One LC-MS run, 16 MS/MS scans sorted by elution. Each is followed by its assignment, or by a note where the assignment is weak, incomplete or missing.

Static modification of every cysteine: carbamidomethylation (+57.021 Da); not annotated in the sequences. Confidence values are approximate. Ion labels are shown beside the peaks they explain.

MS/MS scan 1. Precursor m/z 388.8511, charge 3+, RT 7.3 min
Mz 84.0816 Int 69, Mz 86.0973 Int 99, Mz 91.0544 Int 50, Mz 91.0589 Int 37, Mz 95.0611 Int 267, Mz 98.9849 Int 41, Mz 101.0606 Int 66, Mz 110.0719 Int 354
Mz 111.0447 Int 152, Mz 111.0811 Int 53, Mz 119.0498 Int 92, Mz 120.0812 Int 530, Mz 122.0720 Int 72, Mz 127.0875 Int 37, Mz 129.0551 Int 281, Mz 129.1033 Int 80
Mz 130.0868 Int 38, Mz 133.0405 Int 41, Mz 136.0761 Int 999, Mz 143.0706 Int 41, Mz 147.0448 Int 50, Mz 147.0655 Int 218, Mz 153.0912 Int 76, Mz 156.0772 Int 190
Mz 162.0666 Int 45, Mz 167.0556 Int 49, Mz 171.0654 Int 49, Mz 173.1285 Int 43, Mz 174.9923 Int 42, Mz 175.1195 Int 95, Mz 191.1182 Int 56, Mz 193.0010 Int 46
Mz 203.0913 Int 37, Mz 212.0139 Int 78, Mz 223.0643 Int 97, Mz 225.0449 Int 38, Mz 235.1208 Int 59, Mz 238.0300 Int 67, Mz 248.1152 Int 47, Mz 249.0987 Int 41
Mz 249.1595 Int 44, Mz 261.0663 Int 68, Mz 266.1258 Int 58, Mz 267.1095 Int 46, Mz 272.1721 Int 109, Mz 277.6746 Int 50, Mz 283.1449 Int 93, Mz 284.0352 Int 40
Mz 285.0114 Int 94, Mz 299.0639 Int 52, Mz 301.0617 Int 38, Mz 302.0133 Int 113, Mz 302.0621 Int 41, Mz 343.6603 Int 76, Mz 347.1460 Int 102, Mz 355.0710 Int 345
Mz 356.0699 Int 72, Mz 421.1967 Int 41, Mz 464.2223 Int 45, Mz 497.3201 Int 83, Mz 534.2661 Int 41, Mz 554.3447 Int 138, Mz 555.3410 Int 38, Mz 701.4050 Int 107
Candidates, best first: unknown

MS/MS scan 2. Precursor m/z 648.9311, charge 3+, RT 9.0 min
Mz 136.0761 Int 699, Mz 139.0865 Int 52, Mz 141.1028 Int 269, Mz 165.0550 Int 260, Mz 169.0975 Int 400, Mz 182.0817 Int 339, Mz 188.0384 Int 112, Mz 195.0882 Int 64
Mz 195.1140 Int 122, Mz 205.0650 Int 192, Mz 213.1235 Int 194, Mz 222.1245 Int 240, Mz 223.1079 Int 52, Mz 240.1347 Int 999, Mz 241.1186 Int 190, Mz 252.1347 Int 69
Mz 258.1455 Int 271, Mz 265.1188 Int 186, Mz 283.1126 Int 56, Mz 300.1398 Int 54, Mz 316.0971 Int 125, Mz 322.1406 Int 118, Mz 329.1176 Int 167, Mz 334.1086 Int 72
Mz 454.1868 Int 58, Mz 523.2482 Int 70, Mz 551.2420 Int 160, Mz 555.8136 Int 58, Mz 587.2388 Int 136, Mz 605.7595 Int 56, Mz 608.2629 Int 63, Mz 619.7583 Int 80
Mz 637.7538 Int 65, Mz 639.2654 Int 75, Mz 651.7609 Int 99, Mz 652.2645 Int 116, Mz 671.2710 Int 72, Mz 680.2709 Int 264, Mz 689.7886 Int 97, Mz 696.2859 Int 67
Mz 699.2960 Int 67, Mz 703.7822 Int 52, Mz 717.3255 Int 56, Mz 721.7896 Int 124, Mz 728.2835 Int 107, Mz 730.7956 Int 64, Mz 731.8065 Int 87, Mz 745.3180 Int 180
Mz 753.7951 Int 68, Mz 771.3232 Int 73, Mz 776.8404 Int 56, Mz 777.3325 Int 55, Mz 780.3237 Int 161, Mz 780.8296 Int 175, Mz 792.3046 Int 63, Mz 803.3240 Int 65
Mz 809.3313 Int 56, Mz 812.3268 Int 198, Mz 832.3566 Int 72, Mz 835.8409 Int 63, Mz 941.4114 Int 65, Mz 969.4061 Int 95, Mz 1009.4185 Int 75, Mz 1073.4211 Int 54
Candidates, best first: no reliable match

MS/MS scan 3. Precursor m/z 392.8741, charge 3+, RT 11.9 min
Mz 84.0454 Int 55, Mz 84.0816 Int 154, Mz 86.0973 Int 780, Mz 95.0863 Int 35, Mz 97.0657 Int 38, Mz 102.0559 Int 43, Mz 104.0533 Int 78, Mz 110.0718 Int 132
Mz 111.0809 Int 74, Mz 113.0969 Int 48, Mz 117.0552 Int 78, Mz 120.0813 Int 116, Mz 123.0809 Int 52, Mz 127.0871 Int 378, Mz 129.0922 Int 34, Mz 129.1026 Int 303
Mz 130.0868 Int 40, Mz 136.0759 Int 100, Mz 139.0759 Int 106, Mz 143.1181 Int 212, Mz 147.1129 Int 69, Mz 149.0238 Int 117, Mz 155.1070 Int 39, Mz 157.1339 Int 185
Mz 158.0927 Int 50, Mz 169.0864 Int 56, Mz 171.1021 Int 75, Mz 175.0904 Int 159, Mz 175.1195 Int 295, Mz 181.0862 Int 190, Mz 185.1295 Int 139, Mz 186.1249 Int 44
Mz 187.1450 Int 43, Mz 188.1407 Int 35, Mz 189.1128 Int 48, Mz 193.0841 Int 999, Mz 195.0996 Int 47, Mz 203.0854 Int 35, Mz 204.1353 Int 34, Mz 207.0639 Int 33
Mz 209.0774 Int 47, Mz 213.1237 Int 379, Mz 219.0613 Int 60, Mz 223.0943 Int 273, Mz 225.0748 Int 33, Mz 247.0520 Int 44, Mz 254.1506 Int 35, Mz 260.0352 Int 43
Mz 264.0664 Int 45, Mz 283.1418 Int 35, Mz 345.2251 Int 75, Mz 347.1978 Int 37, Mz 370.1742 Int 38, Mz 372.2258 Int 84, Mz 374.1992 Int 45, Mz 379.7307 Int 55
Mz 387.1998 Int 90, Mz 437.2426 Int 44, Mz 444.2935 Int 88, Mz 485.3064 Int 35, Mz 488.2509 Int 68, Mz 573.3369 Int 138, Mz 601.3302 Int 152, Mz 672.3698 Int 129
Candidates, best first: none found

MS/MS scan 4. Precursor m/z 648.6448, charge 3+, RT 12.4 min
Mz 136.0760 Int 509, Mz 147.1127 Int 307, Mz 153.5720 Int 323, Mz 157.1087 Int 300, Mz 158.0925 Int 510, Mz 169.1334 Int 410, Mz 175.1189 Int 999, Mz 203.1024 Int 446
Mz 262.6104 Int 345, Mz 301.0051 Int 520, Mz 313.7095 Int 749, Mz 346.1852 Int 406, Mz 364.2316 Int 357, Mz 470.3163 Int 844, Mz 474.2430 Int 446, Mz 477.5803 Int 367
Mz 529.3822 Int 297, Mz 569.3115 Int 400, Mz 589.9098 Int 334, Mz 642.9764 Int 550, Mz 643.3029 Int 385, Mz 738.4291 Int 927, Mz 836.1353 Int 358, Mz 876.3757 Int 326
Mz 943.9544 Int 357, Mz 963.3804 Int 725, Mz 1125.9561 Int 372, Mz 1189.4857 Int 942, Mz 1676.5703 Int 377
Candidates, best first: not identified

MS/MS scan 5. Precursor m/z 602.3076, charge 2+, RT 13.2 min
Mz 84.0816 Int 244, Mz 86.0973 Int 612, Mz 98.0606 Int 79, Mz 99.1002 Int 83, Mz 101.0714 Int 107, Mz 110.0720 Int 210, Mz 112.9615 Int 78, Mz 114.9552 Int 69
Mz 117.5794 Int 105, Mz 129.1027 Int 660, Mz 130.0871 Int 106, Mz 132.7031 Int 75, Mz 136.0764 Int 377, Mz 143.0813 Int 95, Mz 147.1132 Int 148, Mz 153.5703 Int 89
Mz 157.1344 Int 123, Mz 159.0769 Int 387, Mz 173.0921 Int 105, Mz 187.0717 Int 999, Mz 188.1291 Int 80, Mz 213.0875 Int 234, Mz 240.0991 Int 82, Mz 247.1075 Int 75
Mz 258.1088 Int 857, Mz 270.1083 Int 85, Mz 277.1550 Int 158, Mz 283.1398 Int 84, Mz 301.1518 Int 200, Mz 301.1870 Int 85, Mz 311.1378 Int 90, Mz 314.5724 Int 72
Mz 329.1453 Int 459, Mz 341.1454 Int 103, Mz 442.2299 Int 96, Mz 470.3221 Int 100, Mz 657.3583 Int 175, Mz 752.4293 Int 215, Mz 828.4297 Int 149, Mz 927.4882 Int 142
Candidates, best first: unidentified

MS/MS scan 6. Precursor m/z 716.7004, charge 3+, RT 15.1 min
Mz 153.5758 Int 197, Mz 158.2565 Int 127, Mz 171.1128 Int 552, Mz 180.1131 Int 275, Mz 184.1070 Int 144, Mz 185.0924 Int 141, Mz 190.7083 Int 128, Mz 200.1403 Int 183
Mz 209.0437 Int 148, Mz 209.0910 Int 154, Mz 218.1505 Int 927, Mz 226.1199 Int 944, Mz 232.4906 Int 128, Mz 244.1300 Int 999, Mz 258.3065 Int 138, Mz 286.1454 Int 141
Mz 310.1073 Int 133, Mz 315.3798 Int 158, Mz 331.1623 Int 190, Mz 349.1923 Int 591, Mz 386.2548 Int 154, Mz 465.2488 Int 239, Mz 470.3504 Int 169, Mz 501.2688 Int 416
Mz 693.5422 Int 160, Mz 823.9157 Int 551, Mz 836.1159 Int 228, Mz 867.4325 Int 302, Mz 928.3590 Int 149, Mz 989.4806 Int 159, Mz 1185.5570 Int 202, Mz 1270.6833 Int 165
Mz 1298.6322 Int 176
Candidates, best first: no reliable match

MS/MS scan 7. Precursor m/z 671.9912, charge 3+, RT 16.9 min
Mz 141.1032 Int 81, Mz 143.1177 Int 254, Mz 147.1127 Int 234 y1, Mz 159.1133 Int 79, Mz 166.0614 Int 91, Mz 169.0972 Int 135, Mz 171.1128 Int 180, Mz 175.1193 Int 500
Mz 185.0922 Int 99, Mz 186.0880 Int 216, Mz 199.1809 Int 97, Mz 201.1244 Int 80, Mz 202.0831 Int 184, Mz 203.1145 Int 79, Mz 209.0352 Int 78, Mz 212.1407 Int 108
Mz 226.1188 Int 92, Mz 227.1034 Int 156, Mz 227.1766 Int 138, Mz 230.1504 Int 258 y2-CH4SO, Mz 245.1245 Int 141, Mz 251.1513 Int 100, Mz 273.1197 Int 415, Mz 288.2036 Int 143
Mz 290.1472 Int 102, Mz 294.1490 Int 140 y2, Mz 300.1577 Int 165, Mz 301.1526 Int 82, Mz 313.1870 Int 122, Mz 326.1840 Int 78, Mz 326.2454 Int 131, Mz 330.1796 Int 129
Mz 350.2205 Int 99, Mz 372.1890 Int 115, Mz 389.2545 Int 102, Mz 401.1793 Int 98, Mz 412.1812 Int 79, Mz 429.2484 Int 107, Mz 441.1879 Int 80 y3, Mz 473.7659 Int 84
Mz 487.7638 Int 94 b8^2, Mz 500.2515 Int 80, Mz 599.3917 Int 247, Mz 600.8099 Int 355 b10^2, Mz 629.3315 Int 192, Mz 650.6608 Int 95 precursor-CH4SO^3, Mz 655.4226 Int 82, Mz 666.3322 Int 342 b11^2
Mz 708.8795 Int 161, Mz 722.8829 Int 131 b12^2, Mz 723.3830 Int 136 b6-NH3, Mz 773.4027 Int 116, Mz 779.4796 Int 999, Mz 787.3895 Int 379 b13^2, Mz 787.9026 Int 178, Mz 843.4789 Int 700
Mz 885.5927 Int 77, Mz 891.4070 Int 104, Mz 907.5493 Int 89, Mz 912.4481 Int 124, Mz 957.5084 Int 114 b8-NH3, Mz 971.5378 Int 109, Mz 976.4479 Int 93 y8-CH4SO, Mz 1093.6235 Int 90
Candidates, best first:
  RLREQGYAPEMIEM[Oxidation]M[Oxidation]K | 0.90
Calculated monoisotopic mass: 2012.9482 Da
Precursor mass error: +1.8 ppm
Likely interfering peptide: VSGGAQPM[Oxidation]PLTLR [z=2] - y1 175.1193, y2 288.2036, b4 301.1526, b5 372.1890, y3 389.2545, b6 500.2515, y5 599.3917, y7 843.4789, y8 971.5378

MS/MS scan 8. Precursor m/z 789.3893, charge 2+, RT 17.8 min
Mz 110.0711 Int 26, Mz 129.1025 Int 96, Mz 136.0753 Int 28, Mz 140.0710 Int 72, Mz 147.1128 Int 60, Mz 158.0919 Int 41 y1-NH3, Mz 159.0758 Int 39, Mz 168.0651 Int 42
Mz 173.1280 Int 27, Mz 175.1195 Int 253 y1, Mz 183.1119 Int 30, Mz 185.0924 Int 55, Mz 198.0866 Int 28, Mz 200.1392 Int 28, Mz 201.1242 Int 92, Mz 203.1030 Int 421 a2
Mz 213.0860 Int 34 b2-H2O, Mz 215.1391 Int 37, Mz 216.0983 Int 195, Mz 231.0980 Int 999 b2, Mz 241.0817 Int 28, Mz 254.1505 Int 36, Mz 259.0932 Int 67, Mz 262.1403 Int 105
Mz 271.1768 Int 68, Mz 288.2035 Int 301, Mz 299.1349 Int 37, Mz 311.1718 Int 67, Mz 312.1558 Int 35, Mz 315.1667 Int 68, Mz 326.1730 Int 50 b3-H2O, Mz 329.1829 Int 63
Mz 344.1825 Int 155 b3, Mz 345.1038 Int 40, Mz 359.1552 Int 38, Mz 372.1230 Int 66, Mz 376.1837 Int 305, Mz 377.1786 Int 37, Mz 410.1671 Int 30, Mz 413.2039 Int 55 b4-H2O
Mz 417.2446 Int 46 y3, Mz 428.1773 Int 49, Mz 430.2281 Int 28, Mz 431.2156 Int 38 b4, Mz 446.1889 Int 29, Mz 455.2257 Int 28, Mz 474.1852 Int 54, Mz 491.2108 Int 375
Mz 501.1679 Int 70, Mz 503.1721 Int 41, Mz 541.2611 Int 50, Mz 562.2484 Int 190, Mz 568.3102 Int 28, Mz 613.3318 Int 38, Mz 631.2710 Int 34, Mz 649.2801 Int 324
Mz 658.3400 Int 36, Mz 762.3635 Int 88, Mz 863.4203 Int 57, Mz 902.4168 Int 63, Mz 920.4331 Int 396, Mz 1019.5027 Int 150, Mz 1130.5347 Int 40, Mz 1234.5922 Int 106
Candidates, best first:
  TELSGCLRPM[Oxidation]IER | 0.40

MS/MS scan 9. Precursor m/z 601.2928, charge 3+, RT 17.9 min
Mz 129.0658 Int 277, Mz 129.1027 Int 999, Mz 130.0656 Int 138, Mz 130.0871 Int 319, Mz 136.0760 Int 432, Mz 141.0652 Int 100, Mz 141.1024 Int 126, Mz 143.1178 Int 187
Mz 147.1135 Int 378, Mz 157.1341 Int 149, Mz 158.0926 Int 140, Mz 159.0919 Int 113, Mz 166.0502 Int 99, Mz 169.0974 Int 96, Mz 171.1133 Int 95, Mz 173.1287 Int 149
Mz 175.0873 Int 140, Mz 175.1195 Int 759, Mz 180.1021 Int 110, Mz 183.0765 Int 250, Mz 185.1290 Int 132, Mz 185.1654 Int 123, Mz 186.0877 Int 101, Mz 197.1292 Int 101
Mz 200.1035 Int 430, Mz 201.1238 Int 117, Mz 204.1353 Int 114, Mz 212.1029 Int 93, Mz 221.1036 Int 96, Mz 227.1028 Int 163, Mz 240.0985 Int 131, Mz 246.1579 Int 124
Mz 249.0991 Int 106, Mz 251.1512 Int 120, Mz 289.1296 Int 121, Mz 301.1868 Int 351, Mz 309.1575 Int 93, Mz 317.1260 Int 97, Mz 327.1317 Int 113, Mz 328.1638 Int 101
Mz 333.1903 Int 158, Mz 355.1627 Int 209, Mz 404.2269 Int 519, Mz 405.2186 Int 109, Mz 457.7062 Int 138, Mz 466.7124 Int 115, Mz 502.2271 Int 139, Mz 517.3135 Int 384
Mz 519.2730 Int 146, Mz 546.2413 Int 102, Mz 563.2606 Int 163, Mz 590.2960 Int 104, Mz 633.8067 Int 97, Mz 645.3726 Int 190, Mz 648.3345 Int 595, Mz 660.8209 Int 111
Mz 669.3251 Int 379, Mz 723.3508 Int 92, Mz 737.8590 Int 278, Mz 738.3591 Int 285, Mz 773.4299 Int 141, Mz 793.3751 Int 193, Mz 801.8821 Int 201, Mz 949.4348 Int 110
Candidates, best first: unidentified

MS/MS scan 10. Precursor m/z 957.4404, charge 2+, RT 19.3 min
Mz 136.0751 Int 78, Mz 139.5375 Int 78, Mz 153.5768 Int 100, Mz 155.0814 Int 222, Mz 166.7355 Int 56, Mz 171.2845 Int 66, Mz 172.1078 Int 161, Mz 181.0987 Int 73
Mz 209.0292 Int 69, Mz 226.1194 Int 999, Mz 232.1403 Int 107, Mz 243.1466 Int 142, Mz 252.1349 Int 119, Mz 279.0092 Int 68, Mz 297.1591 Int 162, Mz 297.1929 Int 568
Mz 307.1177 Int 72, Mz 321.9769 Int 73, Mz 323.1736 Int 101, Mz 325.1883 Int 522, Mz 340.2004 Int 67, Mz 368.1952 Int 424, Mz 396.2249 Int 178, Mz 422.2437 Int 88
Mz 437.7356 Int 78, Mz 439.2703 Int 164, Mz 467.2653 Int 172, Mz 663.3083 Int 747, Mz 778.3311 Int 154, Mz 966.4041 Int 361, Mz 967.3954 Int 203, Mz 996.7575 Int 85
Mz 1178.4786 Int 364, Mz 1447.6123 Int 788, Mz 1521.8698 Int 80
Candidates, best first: no confident match

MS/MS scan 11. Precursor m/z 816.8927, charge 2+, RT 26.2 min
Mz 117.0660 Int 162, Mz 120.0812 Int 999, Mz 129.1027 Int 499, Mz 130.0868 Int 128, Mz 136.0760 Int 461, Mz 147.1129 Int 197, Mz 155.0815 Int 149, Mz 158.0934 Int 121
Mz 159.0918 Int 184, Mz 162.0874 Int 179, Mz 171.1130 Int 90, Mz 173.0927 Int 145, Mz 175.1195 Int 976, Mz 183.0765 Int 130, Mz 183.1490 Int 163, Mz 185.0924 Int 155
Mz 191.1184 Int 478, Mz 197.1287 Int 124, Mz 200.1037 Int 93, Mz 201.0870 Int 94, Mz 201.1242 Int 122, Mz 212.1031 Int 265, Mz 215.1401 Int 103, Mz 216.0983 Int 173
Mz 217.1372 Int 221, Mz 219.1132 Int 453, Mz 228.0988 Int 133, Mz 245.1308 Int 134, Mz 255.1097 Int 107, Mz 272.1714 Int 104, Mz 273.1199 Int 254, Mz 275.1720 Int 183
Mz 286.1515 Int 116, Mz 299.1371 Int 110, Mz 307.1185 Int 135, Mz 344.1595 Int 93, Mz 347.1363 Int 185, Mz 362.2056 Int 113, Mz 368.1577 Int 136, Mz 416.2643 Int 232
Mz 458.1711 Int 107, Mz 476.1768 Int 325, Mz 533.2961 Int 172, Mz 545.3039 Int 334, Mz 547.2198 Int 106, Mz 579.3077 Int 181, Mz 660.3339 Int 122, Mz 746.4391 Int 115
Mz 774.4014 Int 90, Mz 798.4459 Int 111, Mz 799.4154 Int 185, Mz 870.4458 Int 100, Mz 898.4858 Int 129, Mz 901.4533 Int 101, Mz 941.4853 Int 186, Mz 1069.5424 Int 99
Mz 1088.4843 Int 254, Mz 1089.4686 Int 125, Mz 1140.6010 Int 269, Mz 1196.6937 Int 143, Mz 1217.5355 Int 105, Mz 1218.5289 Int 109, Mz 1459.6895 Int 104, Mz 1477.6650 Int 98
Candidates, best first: not identified

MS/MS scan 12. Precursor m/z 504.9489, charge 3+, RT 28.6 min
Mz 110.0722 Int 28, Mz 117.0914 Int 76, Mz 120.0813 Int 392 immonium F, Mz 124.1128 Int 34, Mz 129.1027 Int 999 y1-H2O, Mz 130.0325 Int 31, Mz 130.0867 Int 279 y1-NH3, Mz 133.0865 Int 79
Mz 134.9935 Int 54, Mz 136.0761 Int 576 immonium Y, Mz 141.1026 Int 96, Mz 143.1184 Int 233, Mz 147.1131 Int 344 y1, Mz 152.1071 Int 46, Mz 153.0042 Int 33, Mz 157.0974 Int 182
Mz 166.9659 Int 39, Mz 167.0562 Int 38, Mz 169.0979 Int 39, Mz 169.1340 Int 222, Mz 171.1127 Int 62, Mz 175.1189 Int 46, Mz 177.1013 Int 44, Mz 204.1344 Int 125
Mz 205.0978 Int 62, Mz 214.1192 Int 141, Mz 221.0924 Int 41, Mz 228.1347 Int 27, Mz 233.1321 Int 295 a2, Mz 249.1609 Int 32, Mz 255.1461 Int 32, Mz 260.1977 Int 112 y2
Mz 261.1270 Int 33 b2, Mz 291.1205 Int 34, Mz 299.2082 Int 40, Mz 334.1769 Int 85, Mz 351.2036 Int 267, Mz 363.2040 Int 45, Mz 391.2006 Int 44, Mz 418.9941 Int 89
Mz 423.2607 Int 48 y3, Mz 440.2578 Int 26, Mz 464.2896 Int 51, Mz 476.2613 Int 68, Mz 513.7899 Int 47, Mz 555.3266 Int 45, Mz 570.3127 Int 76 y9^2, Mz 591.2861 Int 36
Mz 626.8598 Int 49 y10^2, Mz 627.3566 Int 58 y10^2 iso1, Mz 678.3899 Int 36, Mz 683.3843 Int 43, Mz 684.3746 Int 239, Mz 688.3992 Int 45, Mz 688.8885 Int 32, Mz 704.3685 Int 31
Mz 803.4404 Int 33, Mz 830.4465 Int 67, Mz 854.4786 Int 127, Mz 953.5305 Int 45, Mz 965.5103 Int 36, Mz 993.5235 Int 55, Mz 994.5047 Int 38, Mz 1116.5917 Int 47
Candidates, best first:
  M[Oxidation]ILGRLDQFYLK | 0.90
Calculated monoisotopic mass: 1511.8170 Da
Precursor mass error: +5.2 ppm

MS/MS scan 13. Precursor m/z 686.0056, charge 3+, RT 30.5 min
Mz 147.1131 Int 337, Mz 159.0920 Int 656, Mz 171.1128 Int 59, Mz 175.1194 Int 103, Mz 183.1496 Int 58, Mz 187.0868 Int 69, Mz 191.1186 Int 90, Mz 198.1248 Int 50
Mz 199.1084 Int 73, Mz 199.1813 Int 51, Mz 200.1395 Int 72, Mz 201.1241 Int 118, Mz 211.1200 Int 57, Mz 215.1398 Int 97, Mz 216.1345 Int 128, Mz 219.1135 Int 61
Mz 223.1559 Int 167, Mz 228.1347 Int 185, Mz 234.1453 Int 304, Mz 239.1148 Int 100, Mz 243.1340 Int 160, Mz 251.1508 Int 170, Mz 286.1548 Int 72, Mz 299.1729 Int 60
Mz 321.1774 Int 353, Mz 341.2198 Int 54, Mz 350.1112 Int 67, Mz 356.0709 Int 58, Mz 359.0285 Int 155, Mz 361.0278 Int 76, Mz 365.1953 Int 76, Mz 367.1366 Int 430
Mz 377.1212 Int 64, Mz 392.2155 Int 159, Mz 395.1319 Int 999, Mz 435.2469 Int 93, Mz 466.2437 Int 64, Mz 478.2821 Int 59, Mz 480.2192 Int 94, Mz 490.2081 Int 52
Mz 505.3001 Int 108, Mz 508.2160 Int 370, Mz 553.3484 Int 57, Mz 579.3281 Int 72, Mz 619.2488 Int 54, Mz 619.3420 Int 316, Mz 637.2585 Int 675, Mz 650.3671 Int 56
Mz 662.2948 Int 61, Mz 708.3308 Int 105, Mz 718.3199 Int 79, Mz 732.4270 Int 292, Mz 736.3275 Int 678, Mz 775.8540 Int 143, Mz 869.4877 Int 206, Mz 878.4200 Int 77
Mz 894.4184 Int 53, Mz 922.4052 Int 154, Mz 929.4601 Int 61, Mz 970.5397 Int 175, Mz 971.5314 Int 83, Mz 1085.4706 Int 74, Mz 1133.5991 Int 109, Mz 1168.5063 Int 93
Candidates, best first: unknown

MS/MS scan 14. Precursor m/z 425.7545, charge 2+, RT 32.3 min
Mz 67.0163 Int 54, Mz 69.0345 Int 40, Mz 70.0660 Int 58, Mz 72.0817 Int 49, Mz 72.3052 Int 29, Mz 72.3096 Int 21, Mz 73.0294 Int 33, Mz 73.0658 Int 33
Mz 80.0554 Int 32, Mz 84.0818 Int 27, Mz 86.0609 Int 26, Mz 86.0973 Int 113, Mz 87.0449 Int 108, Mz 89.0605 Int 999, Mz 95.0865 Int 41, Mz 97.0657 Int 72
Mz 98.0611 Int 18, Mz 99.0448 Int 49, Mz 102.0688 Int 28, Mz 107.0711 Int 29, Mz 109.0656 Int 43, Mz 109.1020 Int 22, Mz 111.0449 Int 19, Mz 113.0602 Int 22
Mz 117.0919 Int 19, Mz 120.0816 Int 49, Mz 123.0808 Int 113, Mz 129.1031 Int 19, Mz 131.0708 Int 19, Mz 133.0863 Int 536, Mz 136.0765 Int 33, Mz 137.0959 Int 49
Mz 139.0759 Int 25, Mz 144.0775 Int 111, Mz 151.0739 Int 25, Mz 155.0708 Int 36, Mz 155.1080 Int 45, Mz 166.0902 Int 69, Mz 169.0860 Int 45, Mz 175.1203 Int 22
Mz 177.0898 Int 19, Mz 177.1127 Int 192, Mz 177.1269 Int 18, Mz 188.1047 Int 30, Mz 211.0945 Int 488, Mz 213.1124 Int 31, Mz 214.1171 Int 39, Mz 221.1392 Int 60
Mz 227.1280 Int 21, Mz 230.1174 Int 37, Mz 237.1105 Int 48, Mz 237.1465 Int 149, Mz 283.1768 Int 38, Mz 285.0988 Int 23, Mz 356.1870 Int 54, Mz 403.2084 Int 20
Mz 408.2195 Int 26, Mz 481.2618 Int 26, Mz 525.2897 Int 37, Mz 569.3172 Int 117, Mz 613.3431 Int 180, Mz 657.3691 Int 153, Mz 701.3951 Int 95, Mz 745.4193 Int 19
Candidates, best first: unidentified

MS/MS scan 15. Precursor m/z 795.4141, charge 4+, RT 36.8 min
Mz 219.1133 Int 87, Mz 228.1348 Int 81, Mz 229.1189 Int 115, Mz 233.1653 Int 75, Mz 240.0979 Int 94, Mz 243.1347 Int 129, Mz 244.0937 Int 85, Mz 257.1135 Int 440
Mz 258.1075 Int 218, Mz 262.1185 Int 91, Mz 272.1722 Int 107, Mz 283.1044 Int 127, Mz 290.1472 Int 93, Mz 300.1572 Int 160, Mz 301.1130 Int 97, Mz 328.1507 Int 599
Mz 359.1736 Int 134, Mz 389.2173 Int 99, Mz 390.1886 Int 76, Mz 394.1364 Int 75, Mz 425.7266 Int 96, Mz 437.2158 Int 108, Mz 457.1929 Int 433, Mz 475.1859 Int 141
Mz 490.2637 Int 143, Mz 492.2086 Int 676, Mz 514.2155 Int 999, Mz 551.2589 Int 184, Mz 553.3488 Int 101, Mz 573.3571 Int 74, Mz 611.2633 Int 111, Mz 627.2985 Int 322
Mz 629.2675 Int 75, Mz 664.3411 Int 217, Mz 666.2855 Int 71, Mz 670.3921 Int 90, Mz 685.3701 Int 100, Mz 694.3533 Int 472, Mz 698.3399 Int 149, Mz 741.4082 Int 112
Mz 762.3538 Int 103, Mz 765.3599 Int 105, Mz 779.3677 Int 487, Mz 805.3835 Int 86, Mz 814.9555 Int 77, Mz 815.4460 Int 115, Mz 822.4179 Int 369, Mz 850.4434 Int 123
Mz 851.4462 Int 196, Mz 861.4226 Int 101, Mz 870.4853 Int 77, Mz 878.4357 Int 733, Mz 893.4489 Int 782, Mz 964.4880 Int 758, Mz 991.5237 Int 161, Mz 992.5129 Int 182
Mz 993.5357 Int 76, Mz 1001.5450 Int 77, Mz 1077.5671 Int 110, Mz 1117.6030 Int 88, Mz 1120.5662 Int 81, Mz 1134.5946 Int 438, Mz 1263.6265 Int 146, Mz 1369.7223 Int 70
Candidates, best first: none found

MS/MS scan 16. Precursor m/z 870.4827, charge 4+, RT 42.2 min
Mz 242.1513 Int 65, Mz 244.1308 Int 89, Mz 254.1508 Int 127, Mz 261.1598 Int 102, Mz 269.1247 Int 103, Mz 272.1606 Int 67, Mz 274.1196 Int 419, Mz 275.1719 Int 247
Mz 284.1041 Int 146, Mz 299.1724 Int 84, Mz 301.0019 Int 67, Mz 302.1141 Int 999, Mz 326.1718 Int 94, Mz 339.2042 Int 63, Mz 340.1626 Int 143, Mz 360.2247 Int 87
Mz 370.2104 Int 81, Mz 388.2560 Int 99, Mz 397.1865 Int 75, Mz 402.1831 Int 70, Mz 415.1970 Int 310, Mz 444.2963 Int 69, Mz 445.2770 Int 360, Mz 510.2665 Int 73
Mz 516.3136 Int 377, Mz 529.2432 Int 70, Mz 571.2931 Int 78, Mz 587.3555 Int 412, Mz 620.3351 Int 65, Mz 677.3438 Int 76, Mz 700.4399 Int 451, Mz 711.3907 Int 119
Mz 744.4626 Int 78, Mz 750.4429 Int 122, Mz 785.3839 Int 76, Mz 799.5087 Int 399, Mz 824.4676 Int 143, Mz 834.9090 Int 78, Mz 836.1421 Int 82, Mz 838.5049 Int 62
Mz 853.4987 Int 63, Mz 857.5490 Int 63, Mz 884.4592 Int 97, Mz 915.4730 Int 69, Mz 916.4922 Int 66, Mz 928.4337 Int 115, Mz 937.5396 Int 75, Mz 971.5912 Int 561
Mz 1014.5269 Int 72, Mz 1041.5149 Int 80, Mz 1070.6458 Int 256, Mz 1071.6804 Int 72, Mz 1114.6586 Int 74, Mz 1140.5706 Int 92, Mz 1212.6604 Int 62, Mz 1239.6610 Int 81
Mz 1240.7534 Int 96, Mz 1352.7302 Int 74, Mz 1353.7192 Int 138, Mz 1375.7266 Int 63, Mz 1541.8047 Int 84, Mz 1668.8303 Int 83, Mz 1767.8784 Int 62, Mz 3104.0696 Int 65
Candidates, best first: no peptide assigned

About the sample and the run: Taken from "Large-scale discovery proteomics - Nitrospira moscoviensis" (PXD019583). Sample source (organism): Nitrospira moscoviensis. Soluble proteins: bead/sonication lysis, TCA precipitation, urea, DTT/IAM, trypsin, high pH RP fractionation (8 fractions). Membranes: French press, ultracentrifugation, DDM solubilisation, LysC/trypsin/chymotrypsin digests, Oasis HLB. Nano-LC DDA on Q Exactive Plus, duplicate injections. Experimental condition: strain: M-1; genome: NZ_CP011801.1; material: cells; medium: NOB mineral salts medium with nitrite; setting: membrane bioreactor, steady state; extract: membrane protein fraction (DDM solubilised). The proteins underwent trypsin digestion.